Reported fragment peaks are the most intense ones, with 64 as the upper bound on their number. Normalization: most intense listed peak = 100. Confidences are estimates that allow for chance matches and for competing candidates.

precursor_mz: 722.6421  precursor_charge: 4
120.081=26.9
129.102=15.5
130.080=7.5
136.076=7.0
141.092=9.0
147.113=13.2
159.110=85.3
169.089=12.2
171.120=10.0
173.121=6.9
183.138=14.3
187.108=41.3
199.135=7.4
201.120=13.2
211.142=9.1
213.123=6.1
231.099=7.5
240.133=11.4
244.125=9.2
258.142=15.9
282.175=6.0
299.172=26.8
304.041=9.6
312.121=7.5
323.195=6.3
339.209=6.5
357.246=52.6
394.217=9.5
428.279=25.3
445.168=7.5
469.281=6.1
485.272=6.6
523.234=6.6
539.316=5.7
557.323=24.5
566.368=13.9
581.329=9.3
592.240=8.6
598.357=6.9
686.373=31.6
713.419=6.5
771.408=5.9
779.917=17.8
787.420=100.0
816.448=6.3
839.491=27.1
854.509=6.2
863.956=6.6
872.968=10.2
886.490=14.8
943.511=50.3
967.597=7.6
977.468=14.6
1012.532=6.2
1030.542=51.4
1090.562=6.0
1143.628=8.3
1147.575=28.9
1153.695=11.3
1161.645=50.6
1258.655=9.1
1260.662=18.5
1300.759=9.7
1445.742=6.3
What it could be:
1. SVLGQLGITK(cam)VFSNGADLSGVTEEAPLK (confidence 70%)
2. another sequence or form (confidence 30%)
Matched peaks: 147.113 -> y1; 357.246 -> y3; 686.373 -> y6; 787.420 -> y7; 394.217 -> y7 2+; 886.490 -> y8; 943.511 -> y9; 1030.542 -> y10; 1143.628 -> y11; 1258.655 -> y12; 187.108 -> b2; 485.272 -> b5; 598.357 -> b6; 1153.695 -> b11; 1300.759 -> b12; 872.968 -> b17 2+; 129.102 -> y1-H2O; 539.316 -> y5-H2O; 1012.532 -> y10-H2O; 581.329 -> b6-NH3; 863.956 -> b17-H2O 2+; 211.142 -> PL internal; 231.099 -> TE internal; 299.172 -> LGQ internal; 120.081 -> immonium F

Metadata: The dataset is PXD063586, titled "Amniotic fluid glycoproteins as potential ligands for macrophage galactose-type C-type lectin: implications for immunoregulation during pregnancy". Species sampled: Homo sapiens. The study tests whether human amniotic fluid glycoproteins bind the macrophage galactose-type C-type lectin (MGL, CLEC10A), a possible immunoregulatory route during pregnancy. Amniotic fluid proteins were isolated by MGL pull-down and by the GalNAc-binding lectins WFL and VVL, and identified by LC-MS/MS. MGL-isolated proteins were also separated by gel into fractions. Conditions of this sample: material: amniotic fluid. The enzyme used for digestion was trypsin. Instrument: Orbitrap Exploris 480.